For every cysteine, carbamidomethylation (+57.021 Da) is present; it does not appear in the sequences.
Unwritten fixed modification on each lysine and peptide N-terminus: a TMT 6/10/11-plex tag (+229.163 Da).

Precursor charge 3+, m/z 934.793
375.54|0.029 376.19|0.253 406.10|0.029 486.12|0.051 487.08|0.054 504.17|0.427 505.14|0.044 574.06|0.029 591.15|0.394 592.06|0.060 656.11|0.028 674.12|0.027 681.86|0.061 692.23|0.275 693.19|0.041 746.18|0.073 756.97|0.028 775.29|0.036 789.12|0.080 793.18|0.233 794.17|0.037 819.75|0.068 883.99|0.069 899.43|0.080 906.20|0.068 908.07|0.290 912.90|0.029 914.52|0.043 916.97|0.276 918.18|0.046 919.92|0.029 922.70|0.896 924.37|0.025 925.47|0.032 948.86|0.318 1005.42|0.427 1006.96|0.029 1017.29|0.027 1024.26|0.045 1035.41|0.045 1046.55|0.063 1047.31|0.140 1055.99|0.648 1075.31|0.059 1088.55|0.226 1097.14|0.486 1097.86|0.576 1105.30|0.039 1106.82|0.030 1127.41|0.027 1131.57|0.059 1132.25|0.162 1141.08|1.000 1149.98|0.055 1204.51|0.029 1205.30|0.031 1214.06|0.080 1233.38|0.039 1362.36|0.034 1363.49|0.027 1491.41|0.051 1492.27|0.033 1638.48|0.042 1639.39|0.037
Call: WCNVQSTQEEFEELTTSQK [high, 99%]
Modified residues: only the fixed ones | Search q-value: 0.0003 | Source protein: Deoxycytidine kinase (Dck, P43346) | Position in protein: 58-76 | Species: Mus musculus | Order not shown by the fragments: W1-V4, S6-T7
Peak assignments:
375.54|0.029[unknown] 376.19|0.253[y1] 406.10|0.029[unknown] 486.12|0.051[y2-H2O] 487.08|0.054[y2-NH3] 504.17|0.427[y2] 505.14|0.044[y2 M+1] 574.06|0.029[unknown] 591.15|0.394[y3] 592.06|0.060[y3 M+1] 656.11|0.028[y9²⁺] 674.12|0.027[y4-H2O] 681.86|0.061[b9²⁺] 692.23|0.275[y4] 693.19|0.041[y4 M+1] 746.18|0.073[b10²⁺] 756.97|0.028[unknown] 775.29|0.036[y5-H2O] 789.12|0.080[b4] 793.18|0.233[y5] 794.17|0.037[y5 M+1] 819.75|0.068[b11²⁺] 883.99|0.069[unknown] 899.43|0.080[unknown] 906.20|0.068[y6] 908.07|0.290[unknown] 912.90|0.029[unknown] 914.52|0.043[unknown] 916.97|0.276[b5] 918.18|0.046[unknown] 919.92|0.029[unknown] 922.70|0.896[unknown] 924.37|0.025[unknown] 925.47|0.032[unknown] 948.86|0.318[b13²⁺] 1005.42|0.427[b14²⁺] 1006.96|0.029[unknown] 1017.29|0.027[y7-H2O] 1024.26|0.045[unknown] 1035.41|0.045[y7] 1046.55|0.063[unknown] 1047.31|0.140[b15-H2O²⁺ or b15-NH3²⁺] 1055.99|0.648[b15²⁺] 1075.31|0.059[unknown] 1088.55|0.226[unknown] 1097.14|0.486[b16-H2O²⁺] 1097.86|0.576[unknown] 1105.30|0.039[b7] 1106.82|0.030[unknown] 1127.41|0.027[unknown] 1131.57|0.059[unknown] 1132.25|0.162[unknown] 1141.08|1.000[b17-H2O²⁺] 1149.98|0.055[b17²⁺] 1204.51|0.029[unknown] 1205.30|0.031[unknown] 1214.06|0.080[b18²⁺] 1233.38|0.039[b8] 1362.36|0.034[b9] 1363.49|0.027[b9 M+1] 1491.41|0.051[b10] 1492.27|0.033[b10 M+1] 1638.48|0.042[b11] 1639.39|0.037[b11 M+1]

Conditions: The specimen is from Mus musculus. The proteins were cleaved with trypsin. MS2 fragmentation method: CID. Low-resolution MS/MS; allow 0.5 m/z on fragment masses.